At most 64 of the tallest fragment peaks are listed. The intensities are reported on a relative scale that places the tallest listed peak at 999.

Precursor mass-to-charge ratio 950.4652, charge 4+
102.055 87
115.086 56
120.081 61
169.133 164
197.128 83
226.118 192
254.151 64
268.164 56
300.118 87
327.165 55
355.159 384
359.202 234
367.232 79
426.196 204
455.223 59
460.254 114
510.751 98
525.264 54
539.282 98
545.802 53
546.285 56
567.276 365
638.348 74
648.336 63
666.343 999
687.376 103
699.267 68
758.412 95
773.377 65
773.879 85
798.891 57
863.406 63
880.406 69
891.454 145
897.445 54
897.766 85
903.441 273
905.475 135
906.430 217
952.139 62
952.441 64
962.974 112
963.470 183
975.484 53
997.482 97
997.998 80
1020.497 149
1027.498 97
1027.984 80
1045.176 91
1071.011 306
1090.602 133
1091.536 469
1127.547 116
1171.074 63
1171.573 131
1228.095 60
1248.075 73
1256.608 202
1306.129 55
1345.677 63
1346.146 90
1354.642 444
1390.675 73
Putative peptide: SPDPGIVPQEAPVGNSLSELSEENFDGKFANLTPSR (0.98)
Chemical formula: C165H256N44O59
Error: -1.8 ppm
Cleavages seen: 21 of 35
Order not shown by the fragments: S1-D3, P4-I6, P8-Q9, S21-D26, G27-K28, N31-L32, P34-R36
Annotation: 102.055 (imm E); 120.081 (imm F); 169.133 (int VP-CO); 197.128 (int VP); 226.118 (int PQ); 254.151 (int PVG); 268.164 (int PGI); 300.118 (b3); 355.159 (int PQE); 359.202 (y3); 367.232 (int PGIV); 426.196 (int PQEA); 455.223 (int PVGNS); 460.254 (y4); 539.282 (a6); 545.802 (y10(2+)); 567.276 (b6); 638.348 (a7); 648.336 (b7-H2O); 666.343 (b7); 687.376 (y6); 758.412 (y7); 891.454 (b9); 903.441 (y25(3+)); 905.475 (y8); 906.430 (y16(2+)); 962.974 (y17(2+)); 963.470 (y17(2+)+i); 1020.497 (b10); 1027.498 (y18(2+)); 1045.176 (y29(3+)); 1071.011 (y19(2+)); 1090.602 (y10); 1091.536 (b11); 1127.547 (y20(2+)); 1171.074 (y21(2+)); 1171.573 (b12-NH3); 1228.095 (y22(2+)); 1248.075 (y23-NH3(2+)); 1256.608 (y23(2+)); 1306.129 (y24(2+)); 1346.146 (y25-NH3(2+)); 1354.642 (y25(2+))

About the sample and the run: Biological source: Homo sapiens. Sample details: extract: whole proteome; method: triplex SILAC (light/medium/heavy), basic reversed-phase fractionation, Q Exactive; silac mix: light lenalidomide 1 uM, medium lenalidomide 10 uM, heavy DMSO; fraction: 06. Protease for the digest: trypsin. Fragmentation technique: HCD.